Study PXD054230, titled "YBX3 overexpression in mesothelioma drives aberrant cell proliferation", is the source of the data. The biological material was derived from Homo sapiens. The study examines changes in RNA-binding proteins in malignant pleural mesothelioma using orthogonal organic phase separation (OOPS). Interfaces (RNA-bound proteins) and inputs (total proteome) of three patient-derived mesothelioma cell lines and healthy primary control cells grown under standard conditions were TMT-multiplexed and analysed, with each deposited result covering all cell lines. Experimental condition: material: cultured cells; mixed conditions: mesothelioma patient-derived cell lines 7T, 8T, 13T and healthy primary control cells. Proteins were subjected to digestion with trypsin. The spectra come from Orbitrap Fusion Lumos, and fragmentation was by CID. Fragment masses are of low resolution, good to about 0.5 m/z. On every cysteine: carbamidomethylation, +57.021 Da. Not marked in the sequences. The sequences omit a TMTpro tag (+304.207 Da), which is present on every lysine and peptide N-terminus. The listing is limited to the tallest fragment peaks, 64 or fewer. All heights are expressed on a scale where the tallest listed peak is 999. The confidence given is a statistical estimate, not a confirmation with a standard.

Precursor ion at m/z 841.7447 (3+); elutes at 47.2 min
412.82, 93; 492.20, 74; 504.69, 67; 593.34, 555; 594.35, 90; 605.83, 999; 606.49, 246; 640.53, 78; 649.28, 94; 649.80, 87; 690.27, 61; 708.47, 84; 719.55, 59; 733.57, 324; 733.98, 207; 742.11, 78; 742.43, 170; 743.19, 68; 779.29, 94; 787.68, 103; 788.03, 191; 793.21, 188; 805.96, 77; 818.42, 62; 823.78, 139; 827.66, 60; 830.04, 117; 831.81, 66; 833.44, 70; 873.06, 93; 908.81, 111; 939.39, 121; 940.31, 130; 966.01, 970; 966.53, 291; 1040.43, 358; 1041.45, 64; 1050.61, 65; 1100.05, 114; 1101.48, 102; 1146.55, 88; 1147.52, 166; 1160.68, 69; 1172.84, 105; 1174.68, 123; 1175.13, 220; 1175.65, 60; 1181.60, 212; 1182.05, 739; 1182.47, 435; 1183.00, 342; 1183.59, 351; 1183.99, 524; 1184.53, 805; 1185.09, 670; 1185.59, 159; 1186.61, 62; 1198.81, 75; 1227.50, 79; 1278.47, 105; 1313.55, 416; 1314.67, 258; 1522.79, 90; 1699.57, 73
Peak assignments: b2 2+ (412.82), y4 (492.20), b4 2+ (504.69), y5 (593.34), y5 isotope (594.35), b6 2+ (605.83), b7 2+ (649.28), y6-H2O (690.27), y6 (708.47), b8-H2O 2+ (733.57), b8 2+ (742.43), y7 (779.29), b10 2+ (873.06), b11 2+ (908.81), y8 (939.39), b12 2+ (966.01), y9 (1040.43), y9 isotope (1041.45), b15-H2O 2+ (1101.48), b16 2+ (1175.13), y11 (1313.55), y11 isotope (1314.67), y15 (1699.57)
Assignment: KSPSSDSWTCADTSTER
Confidence: high, 99%
Mods: only the fixed ones
Formula: C92[13C]14H169N25[15N]4O39S
Precursor mass error: -3.2 ppm
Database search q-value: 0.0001
Order not fixed by the main ion series: K1-S2, P3-S4, S5-D6, S14-E16